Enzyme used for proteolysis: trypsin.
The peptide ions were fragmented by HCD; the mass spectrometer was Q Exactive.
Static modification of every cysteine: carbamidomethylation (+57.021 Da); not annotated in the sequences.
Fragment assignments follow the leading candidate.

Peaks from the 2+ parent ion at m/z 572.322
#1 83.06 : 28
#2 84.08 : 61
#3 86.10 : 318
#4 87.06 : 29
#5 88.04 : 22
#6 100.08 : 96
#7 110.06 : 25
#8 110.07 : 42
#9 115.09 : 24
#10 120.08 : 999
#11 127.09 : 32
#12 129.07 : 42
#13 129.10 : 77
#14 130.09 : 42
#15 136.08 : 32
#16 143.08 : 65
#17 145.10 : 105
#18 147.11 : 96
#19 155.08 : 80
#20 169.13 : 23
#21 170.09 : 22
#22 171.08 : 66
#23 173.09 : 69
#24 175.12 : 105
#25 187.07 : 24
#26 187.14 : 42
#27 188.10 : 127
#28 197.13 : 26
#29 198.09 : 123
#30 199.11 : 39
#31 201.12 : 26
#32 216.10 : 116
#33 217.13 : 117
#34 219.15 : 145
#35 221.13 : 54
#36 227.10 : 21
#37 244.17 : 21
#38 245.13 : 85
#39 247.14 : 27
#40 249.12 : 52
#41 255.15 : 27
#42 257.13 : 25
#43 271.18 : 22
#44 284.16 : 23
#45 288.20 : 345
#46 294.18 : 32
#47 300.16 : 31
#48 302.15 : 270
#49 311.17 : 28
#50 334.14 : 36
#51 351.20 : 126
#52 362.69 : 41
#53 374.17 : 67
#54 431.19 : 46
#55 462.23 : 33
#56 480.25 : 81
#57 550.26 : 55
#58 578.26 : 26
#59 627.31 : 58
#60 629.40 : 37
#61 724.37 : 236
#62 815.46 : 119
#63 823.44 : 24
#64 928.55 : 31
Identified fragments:
175.12  y1
288.20  y2
629.40  y5
815.46  y7
928.55  y8
216.10  b2
271.18  y2-NH3
198.09  b2-H2O
311.17  b3-H2O
87.06  a1
188.10  a2
300.16  IGE internal
86.10  immonium L/I
88.04  immonium D
First choice: NTIGELLDIR (confidence 0.99)
PTMs: none | Formula: C49H86N14O17 | Theoretical neutral mass: 1142.6295 Da | Cleavages seen: 5 of 9 | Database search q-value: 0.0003 | Stretches of unproven order: N1-T2, G4-E5, L6-D8
Probably co-isolated: ATFVPFEGFK/2 at m/z 571.80, with y1 147.11, b2 173.09, y2 294.18, y3 351.20, y4 480.25, y5 627.31, y6 724.37, y7 823.44